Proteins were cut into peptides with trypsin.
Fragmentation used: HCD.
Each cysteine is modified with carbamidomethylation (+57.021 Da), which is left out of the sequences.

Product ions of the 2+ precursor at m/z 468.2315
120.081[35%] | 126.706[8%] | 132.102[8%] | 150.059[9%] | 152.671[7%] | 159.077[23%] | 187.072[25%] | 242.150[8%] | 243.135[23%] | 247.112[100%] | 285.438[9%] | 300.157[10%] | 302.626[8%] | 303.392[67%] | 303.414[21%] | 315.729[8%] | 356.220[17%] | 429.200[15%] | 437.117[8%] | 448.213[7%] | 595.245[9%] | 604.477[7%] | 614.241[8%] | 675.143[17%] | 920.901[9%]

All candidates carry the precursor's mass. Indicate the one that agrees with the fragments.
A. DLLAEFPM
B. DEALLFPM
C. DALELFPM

Chosen: C (DALELFPM). The b and y ion matches total 2 for A, 3 for B and 5 for C.

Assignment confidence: 0.99
Interpreted peaks: 150.06 [y1 +M] | 247.11 [y2 +P] | 187.07 [b2 +DA] | 300.16 [b3 +L] | 429.20 [b4 +E] | 159.08 [a2] | 243.14 [int LE] | 356.22 [int LEL] | 120.08 [imm. F]